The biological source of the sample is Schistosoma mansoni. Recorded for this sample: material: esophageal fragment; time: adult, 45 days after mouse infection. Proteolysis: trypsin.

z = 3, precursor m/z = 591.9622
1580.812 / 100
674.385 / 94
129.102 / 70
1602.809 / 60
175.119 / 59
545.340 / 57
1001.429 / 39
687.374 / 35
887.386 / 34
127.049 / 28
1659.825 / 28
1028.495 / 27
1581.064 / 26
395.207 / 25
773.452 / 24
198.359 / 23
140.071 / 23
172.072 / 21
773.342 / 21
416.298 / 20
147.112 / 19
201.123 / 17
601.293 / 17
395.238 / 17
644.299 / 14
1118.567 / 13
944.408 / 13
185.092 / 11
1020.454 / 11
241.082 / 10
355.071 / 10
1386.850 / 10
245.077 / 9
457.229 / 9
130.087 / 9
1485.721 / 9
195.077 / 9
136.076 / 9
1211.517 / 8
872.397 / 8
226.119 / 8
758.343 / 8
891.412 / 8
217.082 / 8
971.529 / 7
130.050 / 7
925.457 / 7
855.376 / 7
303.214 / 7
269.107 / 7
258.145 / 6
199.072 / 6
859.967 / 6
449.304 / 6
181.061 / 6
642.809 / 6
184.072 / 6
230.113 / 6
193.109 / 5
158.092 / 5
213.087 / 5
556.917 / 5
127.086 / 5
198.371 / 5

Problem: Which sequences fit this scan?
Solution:
1) GGGGGDVRSEEVEELKR, near certain

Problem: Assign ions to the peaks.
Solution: y5 at 674.385, y14 at 1602.809, y1 at 175.119, y4 at 545.340, b11 at 1001.429, y11 2+ at 687.374, y15 at 1659.825, y6 at 773.452, b3 at 172.072, y3 at 416.298, y9 at 1118.567, int. SE at 217.082, y2 at 303.214, int. SE-H2O at 199.072, y1-NH3 at 158.092